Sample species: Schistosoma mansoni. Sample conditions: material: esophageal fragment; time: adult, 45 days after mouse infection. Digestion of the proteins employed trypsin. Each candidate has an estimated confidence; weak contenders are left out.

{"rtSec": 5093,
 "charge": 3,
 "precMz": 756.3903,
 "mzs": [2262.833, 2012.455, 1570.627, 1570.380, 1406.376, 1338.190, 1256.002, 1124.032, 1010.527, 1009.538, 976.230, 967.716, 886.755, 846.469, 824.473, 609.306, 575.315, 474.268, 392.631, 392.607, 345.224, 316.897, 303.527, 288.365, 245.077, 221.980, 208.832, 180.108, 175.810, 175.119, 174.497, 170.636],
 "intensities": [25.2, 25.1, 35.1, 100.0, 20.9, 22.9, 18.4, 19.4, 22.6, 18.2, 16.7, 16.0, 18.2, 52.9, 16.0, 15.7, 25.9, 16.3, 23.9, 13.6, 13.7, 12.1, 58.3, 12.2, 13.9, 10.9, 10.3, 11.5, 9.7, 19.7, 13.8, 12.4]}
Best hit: GLLTM[Oxidation]LNLAADEYSALTEAVR - strong
Mods: oxidation on M5
Formula: C98H163N25O34S
Precursor error: -1.1 ppm
Explained intensity: 20%
Bonds covered: 6 of 20
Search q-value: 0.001
Protein match: Putative programmed cell death 6-interacting protein (A0A3Q0KIV9)
Position in protein: 642-662
Residues the ladder does not order: G1-E12, S14-L16, A19-V20
Annotated peaks: 175.12 y1 | 345.22 y3 | 474.27 y4 | 575.32 y5 | 846.47 y8 | 1009.54 y9